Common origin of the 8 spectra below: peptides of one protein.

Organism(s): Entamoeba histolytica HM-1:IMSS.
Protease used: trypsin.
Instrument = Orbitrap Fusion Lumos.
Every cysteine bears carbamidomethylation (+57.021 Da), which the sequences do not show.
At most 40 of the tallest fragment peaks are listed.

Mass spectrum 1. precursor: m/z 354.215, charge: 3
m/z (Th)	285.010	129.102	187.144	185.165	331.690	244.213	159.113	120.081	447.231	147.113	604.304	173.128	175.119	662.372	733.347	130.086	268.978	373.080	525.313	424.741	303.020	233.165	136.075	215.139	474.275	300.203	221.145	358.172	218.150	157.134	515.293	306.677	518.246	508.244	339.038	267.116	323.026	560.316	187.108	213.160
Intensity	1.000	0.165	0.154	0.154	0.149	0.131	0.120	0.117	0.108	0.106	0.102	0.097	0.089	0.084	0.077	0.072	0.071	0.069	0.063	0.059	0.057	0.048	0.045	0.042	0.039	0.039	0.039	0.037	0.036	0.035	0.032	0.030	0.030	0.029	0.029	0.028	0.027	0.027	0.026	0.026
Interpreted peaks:
ion	m/z
y1-H2O	129.102
y1-NH3	130.086
y1	147.113
a2	185.165
b2	213.160
y2	218.150
y6 2+	331.690
y8 2+	424.741
y9 2+	474.275
y5	525.313
y6	662.372
Top candidate: LVSVHGHLAK [high, 99%]

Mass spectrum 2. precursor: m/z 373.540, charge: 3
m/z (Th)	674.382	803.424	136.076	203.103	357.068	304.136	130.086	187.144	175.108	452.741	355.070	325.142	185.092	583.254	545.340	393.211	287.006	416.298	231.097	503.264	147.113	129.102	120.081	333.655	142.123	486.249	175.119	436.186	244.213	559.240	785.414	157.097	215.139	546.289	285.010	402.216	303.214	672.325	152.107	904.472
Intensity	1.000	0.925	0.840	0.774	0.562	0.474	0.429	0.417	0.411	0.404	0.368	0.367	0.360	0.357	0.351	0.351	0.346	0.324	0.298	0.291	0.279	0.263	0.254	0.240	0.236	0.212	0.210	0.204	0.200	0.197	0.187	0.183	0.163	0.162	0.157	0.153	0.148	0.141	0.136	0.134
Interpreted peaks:
ion	m/z
y1-H2O	129.102
y1-NH3	130.086
y1	147.113
int TT-CO	175.108
int TT-H2O	185.092
a2	187.144
int TT	203.103
b2	215.139
int TE	231.097
y2	303.214
y6-H2O 2+	393.211
y6 2+	402.216
y3	416.298
y7 2+	452.741
y8 2+	503.264
y4	545.340
y5	674.382
y6-H2O	785.414
y6	803.424
y7	904.472
Top candidate: LTTEEEIRK [high, 99%]

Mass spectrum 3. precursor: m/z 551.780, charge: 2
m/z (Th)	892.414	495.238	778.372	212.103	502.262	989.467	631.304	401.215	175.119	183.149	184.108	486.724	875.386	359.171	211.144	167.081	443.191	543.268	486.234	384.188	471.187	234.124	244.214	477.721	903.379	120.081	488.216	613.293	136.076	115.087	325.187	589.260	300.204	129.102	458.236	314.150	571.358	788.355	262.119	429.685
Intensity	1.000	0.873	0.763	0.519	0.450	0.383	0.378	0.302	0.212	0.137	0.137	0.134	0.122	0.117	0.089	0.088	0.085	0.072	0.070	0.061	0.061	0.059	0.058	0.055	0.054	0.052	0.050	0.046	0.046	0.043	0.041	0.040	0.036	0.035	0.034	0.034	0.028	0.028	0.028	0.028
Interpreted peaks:
ion	m/z
F immonium	120.081
y1	175.119
a2	183.149
int PN-CO	184.108
b2	211.144
int PN	212.103
int NF-CO	234.124
int NF	262.119
b3	325.187
int PNF	359.171
y3-NH3	384.188
y3	401.215
y8-H2O 2+	486.234
y8-NH3 2+	486.724
int PNFE	488.216
y8 2+	495.238
y4	502.262
precursor-NH3 2+	543.268
int PNFET	589.260
y5-H2O	613.293
y5	631.304
y6	778.372
y7-NH3	875.386
y7	892.414
y8	989.467
Top candidate: IPNFETPER [high, 99%]

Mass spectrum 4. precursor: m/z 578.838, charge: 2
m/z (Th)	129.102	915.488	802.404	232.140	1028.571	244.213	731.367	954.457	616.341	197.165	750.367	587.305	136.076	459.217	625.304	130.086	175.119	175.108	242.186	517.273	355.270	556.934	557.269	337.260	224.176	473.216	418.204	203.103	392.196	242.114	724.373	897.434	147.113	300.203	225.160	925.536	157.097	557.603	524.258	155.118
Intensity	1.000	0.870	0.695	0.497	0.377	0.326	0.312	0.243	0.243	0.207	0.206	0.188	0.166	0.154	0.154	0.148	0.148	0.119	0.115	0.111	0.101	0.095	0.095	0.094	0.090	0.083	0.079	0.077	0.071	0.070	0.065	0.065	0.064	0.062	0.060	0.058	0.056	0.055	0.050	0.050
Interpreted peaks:
ion	m/z
y1	175.119
b2-H2O	224.176
b2-NH3	225.160
y2	232.140
b2	242.186
b3-H2O	337.260
b3	355.270
y4	418.204
y5	517.273
y6	616.341
y7	731.367
y8	802.404
y9	915.488
b9	925.536
y10	1028.571
Top candidate: KLIADVVADGR [high, 99%]

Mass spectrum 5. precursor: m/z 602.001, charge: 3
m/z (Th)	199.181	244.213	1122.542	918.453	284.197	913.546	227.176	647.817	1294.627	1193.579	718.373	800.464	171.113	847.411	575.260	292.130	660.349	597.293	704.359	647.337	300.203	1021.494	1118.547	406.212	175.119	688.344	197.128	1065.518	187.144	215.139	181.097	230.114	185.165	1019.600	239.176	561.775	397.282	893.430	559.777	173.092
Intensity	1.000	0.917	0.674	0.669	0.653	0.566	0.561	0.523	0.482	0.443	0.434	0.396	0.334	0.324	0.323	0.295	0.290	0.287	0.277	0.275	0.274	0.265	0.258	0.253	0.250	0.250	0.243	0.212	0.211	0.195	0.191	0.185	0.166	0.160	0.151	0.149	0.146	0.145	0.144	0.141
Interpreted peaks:
ion	m/z
b2	171.113
int TA	173.092
int IT-CO	187.144
int IT-H2O	197.128
int LI-CO	199.181
int IT	215.139
int LI	227.176
int TAG	230.114
b3	284.197
b4	397.282
y11 2+	561.775
y12 2+	597.293
y6	647.337
y13 2+	647.817
y14 2+	704.359
y7	718.373
y8	847.411
y9	918.453
y10	1065.518
y11	1122.542
y12	1193.579
y13	1294.627
Top candidate: GLIIITAGFAEAGEEGKK [high, 99%]

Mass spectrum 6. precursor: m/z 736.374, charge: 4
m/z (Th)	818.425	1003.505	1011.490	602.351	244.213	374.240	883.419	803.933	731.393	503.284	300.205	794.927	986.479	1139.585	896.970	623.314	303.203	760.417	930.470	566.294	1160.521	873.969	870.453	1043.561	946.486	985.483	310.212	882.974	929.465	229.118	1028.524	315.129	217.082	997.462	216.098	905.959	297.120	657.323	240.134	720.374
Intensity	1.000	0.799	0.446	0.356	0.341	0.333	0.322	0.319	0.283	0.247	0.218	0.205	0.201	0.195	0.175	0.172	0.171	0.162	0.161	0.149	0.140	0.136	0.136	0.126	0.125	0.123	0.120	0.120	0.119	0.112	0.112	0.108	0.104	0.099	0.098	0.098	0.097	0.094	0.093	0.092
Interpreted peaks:
ion	m/z
int QS	216.098
int SE	217.082
int VE	229.118
y3	303.203
int PVL	310.212
y4	374.240
y5	503.284
b5	566.294
y6	602.351
b6	623.314
b7	720.374
y7	731.393
b14 2+	760.417
b15-H2O 2+	794.927
b15 2+	803.933
y8	818.425
b16 2+	896.970
y9-NH3	929.465
y9	946.486
y10-NH3	986.479
y10	1003.505
b9	1011.490
b10	1139.585
Top candidate: SLVEHGPYQKPVLASWM[+15.9949]GQSEVEAGVK [high, 99%]

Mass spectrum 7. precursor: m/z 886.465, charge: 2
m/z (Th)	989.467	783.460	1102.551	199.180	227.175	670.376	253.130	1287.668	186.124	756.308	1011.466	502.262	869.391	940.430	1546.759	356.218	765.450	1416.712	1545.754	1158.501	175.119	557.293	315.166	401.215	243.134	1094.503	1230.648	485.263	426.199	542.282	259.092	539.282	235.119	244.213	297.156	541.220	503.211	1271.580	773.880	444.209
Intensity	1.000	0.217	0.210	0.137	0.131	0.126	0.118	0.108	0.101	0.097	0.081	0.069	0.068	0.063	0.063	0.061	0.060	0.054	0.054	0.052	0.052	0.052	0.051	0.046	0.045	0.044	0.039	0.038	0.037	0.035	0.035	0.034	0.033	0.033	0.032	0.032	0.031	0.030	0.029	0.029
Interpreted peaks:
ion	m/z
y1	175.119
int GK	186.124
a2	199.180
b2	227.175
int LE	243.134
int EE	259.092
int EGK-H2O	297.156
int EGK	315.166
b3	356.218
y3	401.215
int EEGK	444.209
b4	485.263
y4	502.262
b5	542.282
b6	670.376
b7-H2O	765.450
b7	783.460
y8	989.467
y9	1102.551
y10	1230.648
y11	1287.668
y12	1416.712
y13	1545.754
y13 M+1	1546.759
Top candidate: ILEEGKIPNFETPER [high, 99%]

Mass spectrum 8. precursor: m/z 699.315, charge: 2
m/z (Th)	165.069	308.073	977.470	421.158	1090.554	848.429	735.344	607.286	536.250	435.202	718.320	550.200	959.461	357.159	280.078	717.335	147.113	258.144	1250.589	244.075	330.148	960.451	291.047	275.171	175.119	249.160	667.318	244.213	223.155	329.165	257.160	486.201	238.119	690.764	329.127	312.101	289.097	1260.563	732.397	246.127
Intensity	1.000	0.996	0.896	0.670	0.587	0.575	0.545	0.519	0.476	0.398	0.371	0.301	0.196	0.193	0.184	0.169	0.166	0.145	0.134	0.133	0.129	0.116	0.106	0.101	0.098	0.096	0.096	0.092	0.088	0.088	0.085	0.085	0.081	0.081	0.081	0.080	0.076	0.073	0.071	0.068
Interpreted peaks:
ion	m/z
y1	147.113
b2-CH4SO	244.075
y2-H2O	257.160
y2-NH3	258.144
y2	275.171
a2	280.078
int CQ	289.097
b2	308.073
b3-CH4SO	357.159
b3	421.158
y3	435.202
b4-CH4SO	486.201
y4	536.250
b4	550.200
y5	607.286
precursor-CH4SO 2+	667.318
y6-H2O	717.335
y6-NH3	718.320
y6	735.344
y7	848.429
y8-H2O	959.461
y8-NH3	960.451
y8	977.470
y9	1090.554
y10	1250.589
Top candidate: M[+15.9949]CIEIQATCQK [high, 99%]

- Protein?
  Acetyl-CoA synthetase, putative (EHI_178960, C4LUV9).

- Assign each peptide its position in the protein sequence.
  GLIIITAGFAEAGEEGKK (92-109), MCIEIQATCQK (110-120), LVSVHGHLAK (316-325), SLVEHGPYQKPVLASWMGQSEVEAGVK (393-419), ILEEGKIPNFETPER (420-434), IPNFETPER (426-434), KLIADVVADGR (470-480), LTTEEEIRK (544-552).

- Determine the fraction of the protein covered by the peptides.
  Covered: 101 of 713 residues = 14%.